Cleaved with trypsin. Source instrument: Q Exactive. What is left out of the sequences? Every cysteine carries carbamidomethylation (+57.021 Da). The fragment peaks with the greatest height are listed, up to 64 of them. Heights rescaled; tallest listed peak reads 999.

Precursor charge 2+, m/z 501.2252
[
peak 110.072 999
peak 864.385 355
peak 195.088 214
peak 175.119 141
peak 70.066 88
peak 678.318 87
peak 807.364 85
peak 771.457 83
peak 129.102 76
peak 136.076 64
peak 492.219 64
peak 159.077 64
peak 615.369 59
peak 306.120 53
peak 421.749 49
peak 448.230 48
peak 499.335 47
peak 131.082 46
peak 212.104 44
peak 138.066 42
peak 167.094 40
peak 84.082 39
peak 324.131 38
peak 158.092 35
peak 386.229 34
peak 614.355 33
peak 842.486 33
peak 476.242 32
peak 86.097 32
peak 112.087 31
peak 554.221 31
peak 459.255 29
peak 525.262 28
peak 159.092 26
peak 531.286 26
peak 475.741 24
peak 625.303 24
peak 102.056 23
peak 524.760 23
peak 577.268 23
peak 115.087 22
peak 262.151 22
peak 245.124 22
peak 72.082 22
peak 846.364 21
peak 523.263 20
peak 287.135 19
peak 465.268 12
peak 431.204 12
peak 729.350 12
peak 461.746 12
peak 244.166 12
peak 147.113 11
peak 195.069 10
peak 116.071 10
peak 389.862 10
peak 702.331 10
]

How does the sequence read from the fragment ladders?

At charge 2+, a precursor m/z of 501.2252 gives a neutral mass of 1000.436 Da.

y-ion series, C-terminus onward, starting at 19.018 (water plus a proton):
y1 175.119: +156.101 = R
y2 262.151: +87.032 = S
y3 448.230: +186.079 = W
y4 577.268: +129.038 = E
y5 678.318: +101.050 = T
y6 807.364: +129.046 = E
y7 864.385: +57.021 = G
The whole peptide (MH+) lies 137.06 above the last y ion, matching H

From the N-terminus, the b series, with one proton (1.007) as its origin:
b2 195.088: +194.081 = a gap that fits G + H (order open)
b3 324.131: +129.043 = E
b5 554.221: +230.090 = a gap that fits E + T, or M + V (order open)
From: last b ion; to: whole peptide (MH+ - H2O); difference: 429.21 = a stretch of undetermined residues

This spectrum was matched to HGETEWSR, which has a computed mass of 1000.436 Da.

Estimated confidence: firm
Ions assigned:
- y1, 175.12
- y2, 262.15
- y3, 448.23
- y4, 577.27
- y5, 678.32
- y6, 807.36
- y7, 864.39
- b2, 195.09
- b3, 324.13
- b5, 554.22
- y1-NH3, 158.09
- y2-NH3, 245.12
- y3-NH3, 431.20
- b3-H2O, 306.12
- a2, 167.09
- precursor-H2O²⁺, 492.22
- imm. E, 102.06
- imm. H, 110.07
- imm. R-NH3, 112.09
- imm. W, 159.09